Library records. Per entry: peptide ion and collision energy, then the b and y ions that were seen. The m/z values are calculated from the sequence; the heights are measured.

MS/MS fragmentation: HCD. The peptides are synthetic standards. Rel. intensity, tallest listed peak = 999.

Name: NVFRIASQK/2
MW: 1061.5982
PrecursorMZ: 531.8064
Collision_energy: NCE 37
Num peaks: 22
147.113 999 y1
214.119 619 b2
259.148 100 b4++
275.171 110 y2
315.690 30 b5++
351.208 40 b6++
351.716 10 y6++
361.187 90 b3
362.203 300 y3
394.724 20 b7++
425.251 150 y7++
433.241 140 y4
474.785 160 y8++
517.288 509 b4
546.325 100 y5
630.372 190 b5
701.409 470 b6
702.426 270 y6
788.441 559 b7
849.494 869 y7
916.500 390 b8
948.562 70 y8

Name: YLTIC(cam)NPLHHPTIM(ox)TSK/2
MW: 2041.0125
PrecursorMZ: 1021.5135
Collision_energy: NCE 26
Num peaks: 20
277.155 200 b2
335.193 140 y3
378.202 300 b3
482.228 310 y4
595.312 190 y5
696.360 140 y6
776.374 190 y13++
793.412 999 y7
832.916 200 y14++
854.421 250 b14++
883.440 519 y15++
904.945 200 b15++
930.471 779 y8
948.461 120 b16++
1067.530 150 y9
1112.556 450 b9
1249.615 749 b10
1277.667 529 y11
1391.710 210 y12
1551.741 250 y13

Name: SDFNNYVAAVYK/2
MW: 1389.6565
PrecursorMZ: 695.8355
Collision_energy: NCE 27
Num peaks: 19
147.113 190 y1
203.066 250 b2
310.176 699 y2
350.135 140 b3
409.245 280 y3
464.178 80 b4
480.282 300 y4
521.272 20 y9++
551.319 749 y5
594.806 120 y10++
650.387 999 y6
741.284 110 b6
813.451 599 y7
840.352 20 b7
927.493 529 y8
982.427 30 b9
1041.536 480 y9
1081.495 20 b10
1188.605 120 y10

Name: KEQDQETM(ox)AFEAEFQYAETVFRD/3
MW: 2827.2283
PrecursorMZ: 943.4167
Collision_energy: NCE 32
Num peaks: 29
219.111 90 y3++
258.145 50 b2
290.146 420 y2
386.203 90 b3
437.214 619 y3
501.230 150 b4
503.711 170 b8++
536.283 260 y4
539.229 380 b9++
612.764 120 b10++
629.289 140 b5
637.330 579 y5
677.285 170 b11++
712.804 120 b12++
758.332 190 b6
766.373 539 y6
777.325 80 b13++
837.410 999 y7
859.379 140 b7
1000.473 969 y8
1006.415 160 b8
1077.452 420 b9
1128.532 470 y9
1224.520 110 b10
1275.600 290 y10
1353.563 90 b11
1404.643 110 y11
1424.600 60 b12
1475.680 60 y12

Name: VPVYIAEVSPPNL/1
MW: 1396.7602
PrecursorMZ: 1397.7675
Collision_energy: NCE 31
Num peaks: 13
197.128 80 b2
246.145 20 y2
296.197 40 b3
343.198 130 y3
440.250 999 y4
459.260 190 b4
527.282 90 y5
572.344 180 b5
643.381 130 b6
772.424 430 b7
871.492 110 b8
958.524 60 b9
1055.577 30 b10

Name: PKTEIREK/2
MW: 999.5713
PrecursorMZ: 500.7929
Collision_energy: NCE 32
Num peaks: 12
147.113 70 y1
226.155 290 b2
276.155 20 y2
327.203 40 b3
388.219 30 y6++
427.740 40 b7++
432.257 20 y3
452.267 210 y7++
545.341 200 y4
674.383 160 y5
775.431 999 y6
903.526 250 y7

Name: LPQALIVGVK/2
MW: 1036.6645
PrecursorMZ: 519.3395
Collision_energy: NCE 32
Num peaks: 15
147.113 90 y1
211.144 60 b2
246.181 10 y2
303.203 60 y3
339.203 20 b3
402.271 70 y4
410.240 40 b4
462.797 999 y9++
515.355 50 y5
523.324 40 b5
628.439 70 y6
636.408 10 b6
699.476 230 y7
827.535 180 y8
924.588 60 y9

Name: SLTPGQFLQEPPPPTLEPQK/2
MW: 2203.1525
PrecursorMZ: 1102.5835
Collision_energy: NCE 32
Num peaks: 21
201.123 40 b2
302.171 20 b3
372.224 210 y3
501.267 40 y4
584.304 10 b6
614.351 20 y5
715.398 10 y6
731.372 30 b7
812.451 40 y7
844.456 20 b8
909.504 220 y8
952.002 60 y17++
972.515 20 b9
1002.525 10 y18++
1006.557 230 y9
1101.557 30 b10
1103.609 999 y10
1232.652 80 y11
1360.711 50 y12
1473.795 50 y13
1620.863 30 y14